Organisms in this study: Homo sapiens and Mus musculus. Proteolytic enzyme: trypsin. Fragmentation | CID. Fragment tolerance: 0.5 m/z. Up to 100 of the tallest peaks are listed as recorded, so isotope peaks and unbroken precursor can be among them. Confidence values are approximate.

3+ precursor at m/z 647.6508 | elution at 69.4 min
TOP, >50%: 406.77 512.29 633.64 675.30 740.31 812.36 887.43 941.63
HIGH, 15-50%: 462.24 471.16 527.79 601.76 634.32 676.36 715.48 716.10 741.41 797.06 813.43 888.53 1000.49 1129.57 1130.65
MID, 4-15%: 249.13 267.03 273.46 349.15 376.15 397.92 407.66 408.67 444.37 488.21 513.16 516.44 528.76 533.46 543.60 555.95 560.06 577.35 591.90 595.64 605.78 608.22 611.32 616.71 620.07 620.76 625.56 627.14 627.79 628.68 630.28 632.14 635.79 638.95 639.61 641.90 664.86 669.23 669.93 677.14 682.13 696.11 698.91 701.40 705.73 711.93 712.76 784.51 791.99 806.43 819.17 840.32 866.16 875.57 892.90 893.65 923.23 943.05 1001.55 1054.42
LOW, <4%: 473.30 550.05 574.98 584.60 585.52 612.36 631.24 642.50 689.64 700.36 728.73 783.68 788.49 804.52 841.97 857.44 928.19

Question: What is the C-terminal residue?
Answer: Arginine, written R.

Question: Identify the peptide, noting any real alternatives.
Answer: [TMT6plex]-EYFAFIEHYYSSR
Reliability: 0.99

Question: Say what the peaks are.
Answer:
m/z 349.15: y3
m/z 406.77: y6(2+)
m/z 444.37: b5(2+)
m/z 462.24: y7-H2O(2+)
m/z 471.16: y7(2+)
m/z 512.29: y4
m/z 513.16: y4 13C
m/z 527.79: y8(2+)
m/z 601.76: y9(2+)
m/z 627.79: y10-H2O(2+)
m/z 633.64: b8(2+)
m/z 641.90: precursor-H2O(3+)
m/z 669.23: b3
m/z 675.30: y5
m/z 676.36: y5 13C
m/z 701.40: y11-H2O(2+)
m/z 715.48: b9(2+)
m/z 740.31: b4
m/z 741.41: b4 13C
m/z 791.99: y12(2+)
m/z 797.06: b10(2+)
m/z 812.36: y6
m/z 813.43: y6 13C
m/z 840.32: b11(2+)
m/z 887.43: b5
m/z 888.53: b5 13C
m/z 1000.49: b6
m/z 1001.55: b6 13C
m/z 1054.42: y8
m/z 1129.57: b7
m/z 1130.65: b7 13C